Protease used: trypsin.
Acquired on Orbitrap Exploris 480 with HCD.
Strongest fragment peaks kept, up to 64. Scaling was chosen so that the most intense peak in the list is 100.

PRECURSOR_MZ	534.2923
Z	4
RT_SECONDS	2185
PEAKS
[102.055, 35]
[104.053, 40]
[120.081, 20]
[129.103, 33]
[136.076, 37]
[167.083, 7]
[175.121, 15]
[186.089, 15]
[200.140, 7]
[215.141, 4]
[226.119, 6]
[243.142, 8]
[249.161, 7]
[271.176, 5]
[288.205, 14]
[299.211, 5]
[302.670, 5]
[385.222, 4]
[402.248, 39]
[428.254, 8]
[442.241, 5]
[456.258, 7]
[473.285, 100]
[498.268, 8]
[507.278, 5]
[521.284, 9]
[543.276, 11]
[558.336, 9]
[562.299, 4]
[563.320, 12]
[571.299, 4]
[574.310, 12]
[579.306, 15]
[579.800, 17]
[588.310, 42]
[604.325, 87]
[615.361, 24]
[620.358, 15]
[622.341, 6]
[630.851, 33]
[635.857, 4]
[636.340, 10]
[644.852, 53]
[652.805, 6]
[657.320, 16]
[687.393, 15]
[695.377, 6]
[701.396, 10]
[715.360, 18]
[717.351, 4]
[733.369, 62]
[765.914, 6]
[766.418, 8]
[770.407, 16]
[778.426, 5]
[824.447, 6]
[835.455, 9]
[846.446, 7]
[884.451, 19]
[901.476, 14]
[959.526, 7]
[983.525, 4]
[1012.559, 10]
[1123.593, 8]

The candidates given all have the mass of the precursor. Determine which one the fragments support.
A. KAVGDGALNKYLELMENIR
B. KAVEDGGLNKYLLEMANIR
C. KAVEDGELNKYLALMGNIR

(B)

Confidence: 99%
Marked peaks: 473.285 (y4) | 604.325 (y5) | 733.369 (y6) | 644.852 (b12 2+) | 588.310 (b11 2+) | 104.053 (imm M) | 402.248 (y3) | 136.076 (imm Y) | 102.055 (imm E) | 884.451 (b9) | 715.360 (y6-H2O) | 579.800 (b11-NH3 2+) | 657.320 (b7) | 770.407 (b8) | 186.089 (int AN) | 175.121 (y1) | 579.306 (b11-H2O 2+) | 288.205 (y2) | 543.276 (b5) | 636.340 (b12-NH3 2+) | 701.396 (b13 2+) | 1012.559 (b10) | 766.418 (b14 2+ iso1) | 428.254 (b4) | 498.268 (b10-NH3 2+) | 959.526 (y8) | 200.140 (b2) | 846.446 (y7) | 456.258 (y4-NH3) | 765.914 (b14 2+) | 271.176 (y2-NH3) | 302.670 (y5 2+) | 299.211 (b3) | 385.222 (y3-NH3)
Another precursor seems to contribute: HGGIVGVFGYGGGVIGR (3+), giving 521.284 (b6) | 558.336 (y6) | 615.361 (y7) | 620.358 (b7) | 778.426 (y8) | 824.447 (b9)